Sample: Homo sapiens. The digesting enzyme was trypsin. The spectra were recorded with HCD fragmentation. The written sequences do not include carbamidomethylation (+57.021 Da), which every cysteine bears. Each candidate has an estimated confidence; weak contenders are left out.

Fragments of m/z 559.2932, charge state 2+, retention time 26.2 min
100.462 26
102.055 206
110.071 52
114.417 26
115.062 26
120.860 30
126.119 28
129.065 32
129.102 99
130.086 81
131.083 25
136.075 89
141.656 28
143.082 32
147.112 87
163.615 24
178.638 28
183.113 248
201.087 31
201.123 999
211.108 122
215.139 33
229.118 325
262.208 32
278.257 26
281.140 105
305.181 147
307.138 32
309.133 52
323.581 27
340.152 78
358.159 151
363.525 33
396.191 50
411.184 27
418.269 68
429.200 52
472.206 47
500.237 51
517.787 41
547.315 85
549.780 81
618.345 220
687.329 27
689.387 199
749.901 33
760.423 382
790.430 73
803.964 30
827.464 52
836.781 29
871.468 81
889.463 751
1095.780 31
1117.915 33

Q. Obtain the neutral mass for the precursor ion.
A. The m/z less the proton mass (1.00728), all multiplied by 2, is 1116.572 Da.

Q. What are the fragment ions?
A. {"a1": 102.055, "y1-H2O": 129.102, "y1-NH3": 130.086, "int AA": 143.082, "y1": 147.112, "int EA": 201.087, "a2": 201.123, "b2-H2O": 211.108, "b2": 229.118, "y3": 305.181, "b3-H2O": 340.152, "b3": 358.159, "b4-H2O": 411.184, "y4": 418.269, "b4": 429.200, "b5": 500.237, "y5": 547.315, "y6": 618.345, "y7": 689.387, "y8": 760.423, "y9-H2O": 871.468, "y9": 889.463}

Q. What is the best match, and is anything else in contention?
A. [+42.0106]-SVEAAAELSAK 99%

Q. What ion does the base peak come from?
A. m/z 201.123 represents a2, namely the first 2 residues (SV), charge 1+, minus CO.

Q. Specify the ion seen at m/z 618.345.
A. m/z 618.345 is y6: the last 6 residues (AELSAK), charge 1+.

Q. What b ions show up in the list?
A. b2, b3, b4 and b5.